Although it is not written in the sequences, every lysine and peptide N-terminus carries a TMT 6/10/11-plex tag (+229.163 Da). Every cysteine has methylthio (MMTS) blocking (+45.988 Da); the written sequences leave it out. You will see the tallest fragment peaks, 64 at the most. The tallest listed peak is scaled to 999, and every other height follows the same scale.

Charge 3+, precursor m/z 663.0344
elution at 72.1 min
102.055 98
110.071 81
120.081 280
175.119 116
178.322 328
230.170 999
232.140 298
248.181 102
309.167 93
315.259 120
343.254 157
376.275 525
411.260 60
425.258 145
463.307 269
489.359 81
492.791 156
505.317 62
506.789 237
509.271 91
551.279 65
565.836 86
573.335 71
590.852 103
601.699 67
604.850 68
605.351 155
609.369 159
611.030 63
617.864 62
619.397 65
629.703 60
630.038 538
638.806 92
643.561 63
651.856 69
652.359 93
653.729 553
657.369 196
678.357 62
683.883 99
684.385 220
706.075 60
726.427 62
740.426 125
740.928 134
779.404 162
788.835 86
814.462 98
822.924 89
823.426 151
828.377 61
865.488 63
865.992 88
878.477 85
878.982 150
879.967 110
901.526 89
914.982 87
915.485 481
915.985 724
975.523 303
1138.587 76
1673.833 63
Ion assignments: y_1 at 175.12, y_2 at 232.14, y_6 at 678.36, y_7 at 779.40, y_8 at 878.48, y_9 at 975.52, y_10 at 1138.59, y_12++ at 822.92, b_1 at 343.25, b_3++ at 425.26, b_4++ at 506.79, b_6++ at 604.85, b_8++ at 683.88, b_9++ at 740.43, a_1 at 315.26, Imm-E at 102.06, Imm-F at 120.08, cleaved tag at 230.17, b_9++ isotope at 740.93, y_12++ isotope at 823.43
Possible identities:
1. ICKYPVTGLFEGR 0.99
Monoisotopic mass: 1986.0837 Da
Matched intensity: 36%
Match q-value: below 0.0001
Protein match: Myomesin 2 (Myom2, Q14BI5)
Position in protein: 439-451
Protein's organism: Mus musculus
Neutral mass: 1986.081 Da

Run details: The sample was sourced from Mus musculus. The sample: strain: C57BL/6J; material: quadriceps muscle; extract: TiO2 phosphopeptide enrichment (acetyl-lysine flow-through); sex: female; mixed groups: young, aged, aged + Corylin, pooled reference. Digestion: trypsin. Analysis was carried out on Orbitrap Fusion Lumos.